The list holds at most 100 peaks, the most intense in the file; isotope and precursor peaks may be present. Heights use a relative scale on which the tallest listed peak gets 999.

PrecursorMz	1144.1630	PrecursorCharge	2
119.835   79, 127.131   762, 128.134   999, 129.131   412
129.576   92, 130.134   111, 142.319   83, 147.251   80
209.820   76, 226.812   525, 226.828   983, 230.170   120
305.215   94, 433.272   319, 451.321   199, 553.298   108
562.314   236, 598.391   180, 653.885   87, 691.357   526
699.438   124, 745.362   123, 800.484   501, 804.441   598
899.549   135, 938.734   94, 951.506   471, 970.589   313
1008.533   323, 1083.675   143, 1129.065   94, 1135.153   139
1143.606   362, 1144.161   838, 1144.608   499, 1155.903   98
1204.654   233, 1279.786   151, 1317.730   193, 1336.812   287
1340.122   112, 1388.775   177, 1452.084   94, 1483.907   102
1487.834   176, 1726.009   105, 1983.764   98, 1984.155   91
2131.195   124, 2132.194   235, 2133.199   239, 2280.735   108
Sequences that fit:
* [+304.2071]-QEEIFGPVLAVTTFK[+304.2071] 0.99
Calculated mass: 2286.3121 Da
Mass error: -0.3 ppm
Explained intensity: 65%
Backbone bonds with an ion: 13 of 14
Residues whose order the peaks leave open: P7-V8
Labelled peaks: 128.13 -> reporter ion, 1144.16 -> precursor^2, 127.13 -> reporter ion, 804.44 -> b4, 691.36 -> b3, 800.48 -> y4, 951.51 -> b5, 129.13 -> reporter ion, 1008.53 -> b6, 433.27 -> b1, 970.59 -> y6, 1336.81 -> y10, 562.31 -> b2, 1204.65 -> b8, 451.32 -> y1, 1317.73 -> b9, 598.39 -> y2, 1388.78 -> b10, 1487.83 -> b11, 1279.79 -> y9, 1083.68 -> y7, 1135.15 -> precursor-H2O^2, 899.55 -> y5, 699.44 -> y3, 130.13 -> reporter ion, 1726.01 -> y13, 305.22 -> whole tag

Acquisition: Proteins were cut into peptides with trypsin. The experiment used Orbitrap Fusion Lumos as its mass spectrometer.